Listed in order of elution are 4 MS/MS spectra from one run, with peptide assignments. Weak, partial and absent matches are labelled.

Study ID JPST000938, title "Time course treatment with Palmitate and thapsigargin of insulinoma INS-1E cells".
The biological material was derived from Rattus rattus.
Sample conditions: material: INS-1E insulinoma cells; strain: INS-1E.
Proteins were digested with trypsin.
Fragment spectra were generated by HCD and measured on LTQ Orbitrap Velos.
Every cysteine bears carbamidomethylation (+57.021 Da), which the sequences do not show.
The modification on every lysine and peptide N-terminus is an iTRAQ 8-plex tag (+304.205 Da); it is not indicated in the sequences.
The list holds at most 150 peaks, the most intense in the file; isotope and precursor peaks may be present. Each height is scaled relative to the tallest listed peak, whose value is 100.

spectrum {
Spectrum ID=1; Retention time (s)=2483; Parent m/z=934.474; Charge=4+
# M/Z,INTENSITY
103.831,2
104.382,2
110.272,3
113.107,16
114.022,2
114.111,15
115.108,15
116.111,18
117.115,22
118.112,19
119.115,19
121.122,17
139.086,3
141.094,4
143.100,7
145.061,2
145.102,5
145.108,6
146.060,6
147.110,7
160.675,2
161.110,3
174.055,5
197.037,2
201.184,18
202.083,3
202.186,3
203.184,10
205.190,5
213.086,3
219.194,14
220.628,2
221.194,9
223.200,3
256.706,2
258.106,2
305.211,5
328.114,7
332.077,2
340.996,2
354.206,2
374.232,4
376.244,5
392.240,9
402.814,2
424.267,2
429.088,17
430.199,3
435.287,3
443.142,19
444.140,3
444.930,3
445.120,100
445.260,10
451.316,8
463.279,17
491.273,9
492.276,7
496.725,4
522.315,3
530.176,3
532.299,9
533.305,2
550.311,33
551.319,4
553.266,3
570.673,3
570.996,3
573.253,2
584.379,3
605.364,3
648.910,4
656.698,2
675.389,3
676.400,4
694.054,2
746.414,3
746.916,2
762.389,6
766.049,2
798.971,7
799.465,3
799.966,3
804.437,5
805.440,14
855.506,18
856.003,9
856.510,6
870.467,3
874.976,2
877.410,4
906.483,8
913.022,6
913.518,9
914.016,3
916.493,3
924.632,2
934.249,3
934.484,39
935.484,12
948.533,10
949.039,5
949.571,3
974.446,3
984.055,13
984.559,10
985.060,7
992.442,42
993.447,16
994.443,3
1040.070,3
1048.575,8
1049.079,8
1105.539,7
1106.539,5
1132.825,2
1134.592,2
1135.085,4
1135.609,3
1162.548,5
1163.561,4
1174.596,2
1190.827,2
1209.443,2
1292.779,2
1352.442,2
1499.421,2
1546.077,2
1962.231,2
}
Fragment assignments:
mz,ion
451.32,y_1+
648.91,y_5++
798.97,y_8++
855.51,y_9++
570.67,y_9+++
913.02,y_10++
948.53,y_11++
984.06,y_12++
1048.58,y_13++
392.24,b_1+
463.28,b_2+
550.31,b_3+
762.39,b_5+
877.41,b_6+
992.44,b_7+
1162.55,b_9+
1040.07,y_13-NH3++
532.30,b_3-H2O+
435.29,a_2+
522.32,a_3+
258.11,internal AAD
328.11,internal PDD
443.14,internal PDDD
305.21,intact tag
113.11,reporter
114.11,reporter
115.11,reporter
116.11,reporter
117.12,reporter
118.11,reporter
119.12,reporter
121.12,reporter
444.14,internal PDDD isotope
533.31,b_3-H2O+ isotope
551.32,b_3+ isotope
799.47,y_8++ isotope
799.97,y_8++ 2nd isotope
856.00,y_9++ isotope
856.51,y_9++ 2nd isotope
913.52,y_10++ isotope
914.02,y_10++ 2nd isotope
949.04,y_11++ isotope
984.56,y_12++ isotope
985.06,y_12++ 2nd isotope
993.45,b_7+ isotope
994.44,b_7+ 2nd isotope
1049.08,y_13++ isotope
1163.56,b_9+ isotope
Match: SASPDDDLGSSN[Deamidated]WEAADLGNEERKQK at M+2
Probability: 75%
Runners-up: SASPDDDLGSSNWEAADLGNEERKQK at M+3 15%
Source protein: Small acidic protein (C1h11orf58, A6I8D2)
Neutral mass: 3733.867 Da (M+2 peak)

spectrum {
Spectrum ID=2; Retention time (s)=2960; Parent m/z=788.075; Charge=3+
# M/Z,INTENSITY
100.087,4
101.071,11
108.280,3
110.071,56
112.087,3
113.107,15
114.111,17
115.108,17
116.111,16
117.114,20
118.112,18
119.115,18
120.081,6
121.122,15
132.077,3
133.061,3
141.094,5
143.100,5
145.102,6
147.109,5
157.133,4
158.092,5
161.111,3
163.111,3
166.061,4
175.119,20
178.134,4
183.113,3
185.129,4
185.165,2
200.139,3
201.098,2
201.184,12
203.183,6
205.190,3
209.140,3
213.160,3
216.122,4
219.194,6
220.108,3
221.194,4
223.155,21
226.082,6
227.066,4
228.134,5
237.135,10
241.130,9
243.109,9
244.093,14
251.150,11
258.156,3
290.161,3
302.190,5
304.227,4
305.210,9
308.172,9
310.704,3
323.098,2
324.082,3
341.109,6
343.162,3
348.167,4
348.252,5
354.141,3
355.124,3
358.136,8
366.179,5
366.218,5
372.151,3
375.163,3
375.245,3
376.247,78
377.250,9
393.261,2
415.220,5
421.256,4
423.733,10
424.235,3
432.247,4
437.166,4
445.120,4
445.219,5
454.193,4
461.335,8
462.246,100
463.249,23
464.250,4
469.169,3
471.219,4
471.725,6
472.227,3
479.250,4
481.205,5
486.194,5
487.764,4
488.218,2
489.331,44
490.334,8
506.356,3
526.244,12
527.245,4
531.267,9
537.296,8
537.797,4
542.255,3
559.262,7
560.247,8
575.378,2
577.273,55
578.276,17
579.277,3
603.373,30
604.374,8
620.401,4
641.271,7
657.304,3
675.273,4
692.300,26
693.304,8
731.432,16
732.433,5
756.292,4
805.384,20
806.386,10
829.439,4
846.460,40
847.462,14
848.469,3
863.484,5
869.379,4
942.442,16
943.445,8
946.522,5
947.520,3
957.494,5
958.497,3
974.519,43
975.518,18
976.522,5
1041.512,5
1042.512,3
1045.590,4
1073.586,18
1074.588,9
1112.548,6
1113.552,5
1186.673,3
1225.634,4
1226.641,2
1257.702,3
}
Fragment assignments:
mz,ion
175.12,y_1+
526.24,y_4+
641.27,y_5+
756.29,y_6+
869.38,y_7+
376.25,b_1+
489.33,b_2+
603.37,b_3+
731.43,b_4+
846.46,b_5+
974.52,b_6+
1073.59,b_7+
1186.67,b_8+
1257.70,b_9+
158.09,y_1-NH3+
258.16,y_2-CH4SO+
462.25,y_4-CH4SO+
577.27,y_5-CH4SO+
692.30,y_6-CH4SO+
805.38,y_7-CH4SO+
942.44,y_8-CH4SO+
1041.51,y_9-CH4SO+
1112.55,y_10-CH4SO+
1225.63,y_11-CH4SO+
829.44,b_5-NH3+
957.49,b_6-NH3+
348.25,a_1+
461.34,a_2+
575.38,a_3+
946.52,a_6+
1045.59,a_7+
308.17,internal AVH
343.16,internal DQV
358.14,internal NQD
366.18,internal HID
372.15,internal QDQ
421.26,internal IAVH
471.22,internal LNQD
481.21,internal HIDN[Deamidated]
486.19,internal NQDQ
101.07,immonium Q
110.07,immonium H
112.09,immonium R-NH3
305.21,intact tag
113.11,reporter
114.11,reporter
115.11,reporter
116.11,reporter
117.11,reporter
118.11,reporter
119.12,reporter
121.12,reporter
377.25,b_1+ isotope
463.25,y_4-CH4SO+ isotope
464.25,y_4-CH4SO+ 2nd isotope
490.33,b_2+ isotope
527.25,y_4+ isotope
578.28,y_5-CH4SO+ isotope
579.28,y_5-CH4SO+ 2nd isotope
604.37,b_3+ isotope
693.30,y_6-CH4SO+ isotope
732.43,b_4+ isotope
806.39,y_7-CH4SO+ isotope
847.46,b_5+ isotope
848.47,b_5+ 2nd isotope
943.45,y_8-CH4SO+ isotope
947.52,a_6+ isotope
958.50,b_6-NH3+ isotope
975.52,b_6+ isotope
976.52,b_6+ 2nd isotope
1042.51,y_9-CH4SO+ isotope
1074.59,b_7+ isotope
1113.55,y_10-CH4SO+ isotope
1226.64,y_11-CH4SO+ isotope
Match: ALNQDQVIAVHIDN[Deamidated]GFM[Oxidation]R
Probability: 90%
Elemental formula: C95[13C]7H164N29[15N]O32S
Share of listed intensity explained: 73%
Source protein: GMP synthase [glutamine-hydrolyzing] (Gmps, Q4V7C6)
Neutral mass: 2361.203 Da

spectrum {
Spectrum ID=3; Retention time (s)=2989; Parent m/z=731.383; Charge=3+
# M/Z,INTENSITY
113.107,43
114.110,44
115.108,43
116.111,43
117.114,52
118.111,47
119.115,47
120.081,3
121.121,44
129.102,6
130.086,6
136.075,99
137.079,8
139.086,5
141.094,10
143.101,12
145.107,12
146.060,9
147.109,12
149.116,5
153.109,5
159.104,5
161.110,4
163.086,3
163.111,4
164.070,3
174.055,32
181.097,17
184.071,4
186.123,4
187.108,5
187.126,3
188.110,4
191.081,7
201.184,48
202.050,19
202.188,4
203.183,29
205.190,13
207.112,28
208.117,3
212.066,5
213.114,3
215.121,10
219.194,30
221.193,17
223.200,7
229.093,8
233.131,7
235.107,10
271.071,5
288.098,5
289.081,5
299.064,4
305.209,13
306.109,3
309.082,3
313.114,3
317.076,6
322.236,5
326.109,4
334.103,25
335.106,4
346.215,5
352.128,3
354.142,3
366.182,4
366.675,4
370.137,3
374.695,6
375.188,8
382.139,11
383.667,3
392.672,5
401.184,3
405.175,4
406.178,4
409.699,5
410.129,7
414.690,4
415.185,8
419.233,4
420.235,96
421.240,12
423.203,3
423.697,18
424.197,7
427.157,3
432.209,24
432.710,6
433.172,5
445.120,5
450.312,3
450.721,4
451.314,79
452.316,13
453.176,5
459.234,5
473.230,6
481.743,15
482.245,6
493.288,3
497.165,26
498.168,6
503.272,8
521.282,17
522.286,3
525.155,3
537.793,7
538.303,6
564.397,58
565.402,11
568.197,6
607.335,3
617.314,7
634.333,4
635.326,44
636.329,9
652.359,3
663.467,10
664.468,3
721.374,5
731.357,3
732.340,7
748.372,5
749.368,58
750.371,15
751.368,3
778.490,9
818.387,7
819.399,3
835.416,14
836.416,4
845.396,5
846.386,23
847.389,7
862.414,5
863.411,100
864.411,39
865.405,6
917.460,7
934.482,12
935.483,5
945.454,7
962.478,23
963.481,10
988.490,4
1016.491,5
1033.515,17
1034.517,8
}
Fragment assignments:
mz,ion
451.31,y_1+
564.40,y_2+
663.47,y_3+
778.49,y_4+
420.24,b_1+
521.28,b_2+
635.33,b_3+
749.37,b_4+
863.41,b_5+
962.48,b_6+
1033.52,b_7+
503.27,b_2-H2O+
617.31,b_3-H2O+
845.40,b_5-H2O+
846.39,b_5-NH3+
945.45,b_6-NH3+
1016.49,b_7-NH3+
493.29,a_2+
607.34,a_3+
721.37,a_4+
835.42,a_5+
934.48,a_6+
207.11,internal AY-CO
229.09,internal NN
235.11,internal AY
306.11,internal W[Dioxidation]D-CO
334.10,internal W[Dioxidation]D
354.14,internal YW[Dioxidation]-CO
382.14,internal YW[Dioxidation]
433.17,internal W[Dioxidation]DV
453.18,internal AYW[Dioxidation]
497.17,internal YW[Dioxidation]D
568.20,internal AYW[Dioxidation]D
136.08,immonium Y
305.21,intact tag
113.11,reporter
114.11,reporter
115.11,reporter
116.11,reporter
117.11,reporter
118.11,reporter
119.12,reporter
121.12,reporter
137.08,immonium Y isotope
208.12,internal AY-CO isotope
335.11,internal W[Dioxidation]D isotope
421.24,b_1+ isotope
452.32,y_1+ isotope
498.17,internal YW[Dioxidation]D isotope
522.29,b_2+ isotope
565.40,y_2+ isotope
636.33,b_3+ isotope
664.47,y_3+ isotope
750.37,b_4+ isotope
751.37,b_4+ 2nd isotope
836.42,a_5+ isotope
847.39,b_5-NH3+ isotope
864.41,b_5+ isotope
865.41,b_5+ 2nd isotope
935.48,a_6+ isotope
963.48,b_6+ isotope
1034.52,b_7+ isotope
Match: DTNNNVAYW[Dioxidation]DVLK
Probability: 85%
Runners-up: anything else 15%
Elemental formula: C83[13C]14H150N24[15N]2O31
Share of listed intensity explained: 68%
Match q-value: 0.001
Source protein: WD repeat-containing protein 48 (Wdr48, A6I3Y0)
Neutral mass: 2191.127 Da

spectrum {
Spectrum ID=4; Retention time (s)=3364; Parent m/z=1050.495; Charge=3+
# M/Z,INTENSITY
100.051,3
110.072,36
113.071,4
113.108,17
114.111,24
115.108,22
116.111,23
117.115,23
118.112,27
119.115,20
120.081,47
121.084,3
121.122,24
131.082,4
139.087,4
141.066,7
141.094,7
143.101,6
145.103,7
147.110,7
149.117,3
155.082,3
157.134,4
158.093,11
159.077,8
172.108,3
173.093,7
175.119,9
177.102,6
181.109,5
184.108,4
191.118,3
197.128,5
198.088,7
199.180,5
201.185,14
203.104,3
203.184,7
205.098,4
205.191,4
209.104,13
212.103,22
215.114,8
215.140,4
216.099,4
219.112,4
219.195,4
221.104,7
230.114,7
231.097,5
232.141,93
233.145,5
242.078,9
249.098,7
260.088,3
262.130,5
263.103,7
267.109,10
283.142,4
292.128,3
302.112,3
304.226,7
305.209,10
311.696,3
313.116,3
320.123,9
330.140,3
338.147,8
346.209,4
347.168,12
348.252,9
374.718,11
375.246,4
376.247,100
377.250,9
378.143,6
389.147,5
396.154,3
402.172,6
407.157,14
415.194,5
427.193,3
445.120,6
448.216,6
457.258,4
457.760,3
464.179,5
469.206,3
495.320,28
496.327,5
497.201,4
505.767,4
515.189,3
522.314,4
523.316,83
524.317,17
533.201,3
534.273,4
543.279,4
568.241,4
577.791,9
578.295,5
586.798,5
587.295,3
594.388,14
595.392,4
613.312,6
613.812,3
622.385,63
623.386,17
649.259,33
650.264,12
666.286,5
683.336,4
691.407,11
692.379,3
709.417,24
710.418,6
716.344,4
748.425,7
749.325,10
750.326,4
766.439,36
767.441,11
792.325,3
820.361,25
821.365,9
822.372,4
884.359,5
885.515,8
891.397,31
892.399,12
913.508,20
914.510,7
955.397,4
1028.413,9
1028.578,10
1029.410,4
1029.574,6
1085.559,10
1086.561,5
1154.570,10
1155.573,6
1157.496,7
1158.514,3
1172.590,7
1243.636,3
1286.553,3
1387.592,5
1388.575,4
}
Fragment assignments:
mz,ion
175.12,y_1+
232.14,y_2+
347.17,y_3+
448.22,y_4+
666.29,y_5+
884.36,y_7+
955.40,y_8+
376.25,b_1+
523.32,b_2+
622.39,b_3+
709.42,b_4+
766.44,b_5+
913.51,b_6+
1085.56,b_8+
1172.59,b_9+
1243.64,b_10+
158.09,y_1-NH3+
215.11,y_2-NH3+
330.14,y_3-NH3+
216.10,y_4-NH3++
649.26,y_5-NH3+
749.33,y_6-CH4SO+
820.36,y_7-CH4SO+
891.40,y_8-CH4SO+
1157.50,y_10-CH4SO+
1286.55,y_11-CH4SO+
1387.59,y_12-CH4SO+
691.41,b_4-H2O+
748.43,b_5-H2O+
1154.57,b_9-H2O+
348.25,a_1+
495.32,a_2+
594.39,a_3+
885.52,a_6+
131.08,internal SA-CO
141.07,internal SA-H2O
155.08,internal TA-H2O
159.08,internal SA
173.09,internal TA
177.10,internal GF-CO
181.11,internal HA-CO
197.13,internal IT-H2O
203.10,internal TE-CO
205.10,internal GF
209.10,internal HA
212.10,internal AGT-H2O
215.14,internal IT
230.11,internal AGT
231.10,internal TE
242.08,internal DGS-H2O
249.10,internal EH-H2O
260.09,internal DGS
263.10,internal FD
267.11,internal EH
292.13,internal SGF
302.11,internal W[Dioxidation]T-H2O
320.12,internal W[Dioxidation]T
338.15,internal EHA
378.14,internal EEH-H2O
396.15,internal EEH
407.16,internal SGFD
497.20,internal TEEH
110.07,immonium H
305.21,intact tag
113.11,reporter
114.11,reporter
115.11,reporter
116.11,reporter
117.12,reporter
118.11,reporter
119.12,reporter
121.12,reporter
233.15,y_2+ isotope
377.25,b_1+ isotope
496.33,a_2+ isotope
524.32,b_2+ isotope
595.39,a_3+ isotope
623.39,b_3+ isotope
650.26,y_5-NH3+ isotope
710.42,b_4+ isotope
750.33,y_6-CH4SO+ isotope
767.44,b_5+ isotope
821.37,y_7-CH4SO+ isotope
822.37,y_7-CH4SO+ 2nd isotope
892.40,y_8-CH4SO+ isotope
914.51,b_6+ isotope
1086.56,b_8+ isotope
1155.57,b_9-H2O+ isotope
1158.51,y_10-CH4SO+ isotope
1388.58,y_12-CH4SO+ isotope
Match: AFVSGFDGSAGTAIITEEHAAM[Oxidation]W[Dioxidation]TDGR
Probability: 90%
Elemental formula: C129[13C]7H205N36[15N]O47S
Share of listed intensity explained: 79%
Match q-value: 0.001
Source protein: Xaa-Pro aminopeptidase 1 (Xpnpep1, O54975)
Neutral mass: 3148.463 Da